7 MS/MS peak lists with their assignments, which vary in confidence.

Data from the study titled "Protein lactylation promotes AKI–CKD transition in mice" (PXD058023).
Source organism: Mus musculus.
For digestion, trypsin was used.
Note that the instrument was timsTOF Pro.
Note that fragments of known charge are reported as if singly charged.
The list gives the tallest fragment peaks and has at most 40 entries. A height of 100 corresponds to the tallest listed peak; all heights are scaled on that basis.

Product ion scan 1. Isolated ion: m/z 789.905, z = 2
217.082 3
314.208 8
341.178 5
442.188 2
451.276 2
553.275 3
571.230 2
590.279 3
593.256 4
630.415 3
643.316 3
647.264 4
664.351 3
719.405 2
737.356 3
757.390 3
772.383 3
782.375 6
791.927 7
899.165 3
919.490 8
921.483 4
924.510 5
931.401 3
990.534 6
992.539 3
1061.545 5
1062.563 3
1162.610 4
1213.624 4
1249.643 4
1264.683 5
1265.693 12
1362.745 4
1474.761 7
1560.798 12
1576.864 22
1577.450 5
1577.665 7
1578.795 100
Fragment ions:
- 630.415: y5+
- 919.490: y7+
- 990.534: y8+
- 1162.610: y10+
- 1249.643: y11+
- 1362.745: y12+
- 217.082: b2+
- 1578.795: parent+
Peptide: ESLSTAAEC(+57.02)VKVAK(+86.04), probability 25%; alternatively ESLSTAAEC(+57.02)VK(+86.04)VAK, probability 15%
Positional isomers that this scan does not fully resolve.

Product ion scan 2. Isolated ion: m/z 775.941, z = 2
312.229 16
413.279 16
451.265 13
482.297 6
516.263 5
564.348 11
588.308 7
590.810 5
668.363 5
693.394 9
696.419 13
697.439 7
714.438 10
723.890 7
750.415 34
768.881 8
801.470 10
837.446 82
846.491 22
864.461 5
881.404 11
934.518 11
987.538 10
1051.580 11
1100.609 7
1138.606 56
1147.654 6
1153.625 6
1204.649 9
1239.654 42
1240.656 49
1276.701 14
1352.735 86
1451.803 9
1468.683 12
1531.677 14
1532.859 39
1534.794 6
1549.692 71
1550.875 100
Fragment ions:
- 451.265: y3+
- 564.348: y4+
- 693.394: y5+
- 750.415: y6+
- 837.446: y7+
- 1051.580: y8+
- 1138.606: y9+
- 1239.654: y10+
- 1352.735: y11+
- 1451.803: y12+
- 312.229: b3+
- 413.279: b4+
- 714.438: b6+
- 801.470: b7+
- 987.538: b9+
- 1100.609: b10+
- 668.363: y11-NH3++
- 482.297: b5-H2O+
- 696.419: b6-H2O+
- 1550.875: parent+
- 1240.656: y10+ M+1
Peptide: VVITSK(+86.04)SGEILYR, probability 90%
PTMs: hydroxyisobutyrylation on K6; Molecular formula: C70H119N17O22; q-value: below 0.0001; Residues the ladder does not order: L11-R13

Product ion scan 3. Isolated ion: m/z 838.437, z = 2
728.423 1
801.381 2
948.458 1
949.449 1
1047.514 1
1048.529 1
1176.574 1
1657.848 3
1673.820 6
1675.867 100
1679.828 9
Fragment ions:
- 801.381: y7+
- 948.458: y8+
- 1047.514: y9+
- 1176.574: y10+
- 728.423: b6+
- 1675.867: parent+
Peptide: LTAK(+86.04)EVFDNDGKPR, probability 30%

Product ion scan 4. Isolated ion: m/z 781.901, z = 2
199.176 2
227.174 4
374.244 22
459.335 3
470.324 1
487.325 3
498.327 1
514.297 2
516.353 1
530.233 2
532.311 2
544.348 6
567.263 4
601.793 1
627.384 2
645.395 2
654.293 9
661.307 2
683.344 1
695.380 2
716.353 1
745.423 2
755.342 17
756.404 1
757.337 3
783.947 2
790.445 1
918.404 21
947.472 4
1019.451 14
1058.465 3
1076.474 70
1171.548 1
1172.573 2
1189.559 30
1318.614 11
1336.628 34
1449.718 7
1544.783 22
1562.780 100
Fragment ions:
- 567.263: y5+
- 654.293: y6+
- 755.342: y7+
- 918.404: y8+
- 1019.451: y9+
- 1076.474: y10+
- 1189.559: y11+
- 1336.628: y12+
- 1449.718: y13+
- 227.174: b2+
- 374.244: b3+
- 487.325: b4+
- 544.348: b5+
- 645.395: b6+
- 1058.465: y10-H2O+
- 530.233: y10-NH3++
- 1171.548: y11-H2O+
- 1318.614: y12-H2O+
- 716.353: y13-H2O++
- 627.384: b6-H2O+
- 790.445: b7-H2O+
- 459.335: a4+
- 516.353: a5+
Peptide: ILFLGTYTSSMAMK, probability 99%
PTMs: none; Molecular formula: C71H115N15O20S2; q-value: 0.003; Protein: Electrogenic sodium bicarbonate cotransporter 1 (Slc4a4, O88343); Specificity: one end was not made by the enzyme; Residues the ladder does not order: S10-K14

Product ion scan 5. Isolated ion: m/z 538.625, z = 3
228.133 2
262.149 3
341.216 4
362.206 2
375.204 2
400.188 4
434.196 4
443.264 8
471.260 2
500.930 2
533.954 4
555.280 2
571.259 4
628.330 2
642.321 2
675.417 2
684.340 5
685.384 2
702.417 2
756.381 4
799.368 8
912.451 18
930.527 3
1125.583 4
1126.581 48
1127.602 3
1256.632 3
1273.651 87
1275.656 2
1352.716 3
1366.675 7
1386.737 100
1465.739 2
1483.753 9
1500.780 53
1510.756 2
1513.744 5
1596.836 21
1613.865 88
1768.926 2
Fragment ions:
- 262.149: y2+
- 434.196: y4+
- 571.259: y5+
- 684.340: y6+
- 799.368: y7+
- 400.188: y7++
- 912.451: y8+
- 1126.581: y9+
- 1273.651: y10+
- 1386.737: y11+
- 1500.780: y12+
- 500.930: y12+++
- 228.133: b2+
- 341.216: b3+
- 702.417: b5+
- 930.527: b7+
- 1352.716: b11+
- 555.280: y9-NH3++
- 1256.632: y10-NH3+
- 628.330: y10-H2O++
- 1483.753: y12-NH3+
- 471.260: b4-NH3+
- 685.384: b5-NH3+
- 1613.865: parent+
- 362.206: internal FK(+86.04)
- 375.204: internal NLF
Peptide: LNLFK(+86.04)LDLHGDSR, probability 90%
PTMs: hydroxyisobutyrylation on K5; Molecular formula: C72H116N20O22; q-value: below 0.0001; Protein: Carboxylesterase 1E (Ces1e, Q64176); Residues the ladder does not order: G10-D11, S12-R13

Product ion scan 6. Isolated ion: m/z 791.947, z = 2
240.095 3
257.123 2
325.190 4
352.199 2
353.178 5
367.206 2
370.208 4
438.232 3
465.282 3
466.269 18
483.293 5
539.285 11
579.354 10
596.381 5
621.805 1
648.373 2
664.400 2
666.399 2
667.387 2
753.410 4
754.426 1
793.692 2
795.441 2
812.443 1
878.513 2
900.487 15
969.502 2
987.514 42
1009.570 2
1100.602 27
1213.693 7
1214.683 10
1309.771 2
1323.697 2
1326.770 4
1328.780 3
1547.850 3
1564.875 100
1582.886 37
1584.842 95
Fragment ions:
- 438.232: y4+
- 539.285: y5+
- 753.410: y6+
- 900.487: y7+
- 987.514: y8+
- 1100.602: y9+
- 1213.693: y10+
- 1326.770: y11+
- 257.123: b2+
- 370.208: b3+
- 483.293: b4+
- 596.381: b5+
- 969.502: y8-H2O+
- 240.095: b2-NH3+
- 352.199: b3-H2O+
- 353.178: b3-NH3+
- 465.282: b4-H2O+
- 466.269: b4-NH3+
- 579.354: b5-NH3+
- 1582.886: parent+
Peptide: QQILLSFK(+86.04)TAYGK, probability 90%
PTMs: hydroxyisobutyrylation on K8; Molecular formula: C74H119N17O21; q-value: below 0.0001; Protein: Annexin A11 (Anxa11, P97384); Residues the ladder does not order: A10-K13

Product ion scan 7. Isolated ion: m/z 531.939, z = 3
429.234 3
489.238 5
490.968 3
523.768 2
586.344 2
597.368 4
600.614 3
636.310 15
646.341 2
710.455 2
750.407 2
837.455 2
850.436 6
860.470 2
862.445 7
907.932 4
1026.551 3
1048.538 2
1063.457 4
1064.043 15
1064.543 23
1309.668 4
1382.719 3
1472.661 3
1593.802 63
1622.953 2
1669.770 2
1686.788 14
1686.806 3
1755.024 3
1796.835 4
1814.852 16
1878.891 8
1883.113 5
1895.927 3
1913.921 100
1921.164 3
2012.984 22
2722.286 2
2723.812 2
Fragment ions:
- 597.368: y4+
- 710.455: y5+
- 1309.668: y10+
- 646.341: y10-H2O++
- 1593.802: parent+
Peptide: HFAMEMHIVHKK(+86.04), probability 35%; alternatively HFAMEMHIVHK(+86.04)K, probability 5%
Positional isomers that this scan does not fully resolve.